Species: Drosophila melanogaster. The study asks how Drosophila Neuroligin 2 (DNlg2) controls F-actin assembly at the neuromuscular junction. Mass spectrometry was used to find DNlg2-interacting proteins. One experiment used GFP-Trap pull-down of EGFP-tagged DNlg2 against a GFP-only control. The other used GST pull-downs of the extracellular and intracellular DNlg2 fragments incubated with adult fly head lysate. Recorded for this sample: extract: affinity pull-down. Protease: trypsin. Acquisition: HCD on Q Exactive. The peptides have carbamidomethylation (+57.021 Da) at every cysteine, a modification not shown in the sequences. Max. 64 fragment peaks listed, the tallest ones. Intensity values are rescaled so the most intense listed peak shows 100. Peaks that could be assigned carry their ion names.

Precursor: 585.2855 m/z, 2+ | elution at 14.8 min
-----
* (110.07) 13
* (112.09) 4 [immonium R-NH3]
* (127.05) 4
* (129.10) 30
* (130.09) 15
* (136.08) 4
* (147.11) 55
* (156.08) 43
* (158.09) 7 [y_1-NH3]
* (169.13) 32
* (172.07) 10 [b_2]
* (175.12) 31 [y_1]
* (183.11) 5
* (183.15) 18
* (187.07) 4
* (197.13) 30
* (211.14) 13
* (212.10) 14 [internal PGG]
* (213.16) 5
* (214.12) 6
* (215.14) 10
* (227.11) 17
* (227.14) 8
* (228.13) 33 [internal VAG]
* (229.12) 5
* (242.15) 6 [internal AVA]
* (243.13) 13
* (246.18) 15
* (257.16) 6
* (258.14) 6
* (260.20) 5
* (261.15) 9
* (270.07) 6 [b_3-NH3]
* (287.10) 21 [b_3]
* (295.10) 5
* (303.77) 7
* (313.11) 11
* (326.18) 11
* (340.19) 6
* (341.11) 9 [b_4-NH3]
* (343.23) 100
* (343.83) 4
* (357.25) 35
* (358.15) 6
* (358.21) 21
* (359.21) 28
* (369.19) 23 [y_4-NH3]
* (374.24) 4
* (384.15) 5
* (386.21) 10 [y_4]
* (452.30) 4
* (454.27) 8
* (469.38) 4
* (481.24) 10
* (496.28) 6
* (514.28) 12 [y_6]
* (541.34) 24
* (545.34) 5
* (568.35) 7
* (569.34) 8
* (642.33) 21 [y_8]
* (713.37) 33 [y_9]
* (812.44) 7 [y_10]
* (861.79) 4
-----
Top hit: GNDAVAGAGAPGGR
Reliability: 0.99
Modified residues: none; Formula: C46H76N18O18; Calculated mass: 1168.5585 Da; Precursor mass error: -1.8 ppm; Explained intensity: 26%; Order not shown by the fragments: G1-N2, G7-A8, G9-A10, P11-G13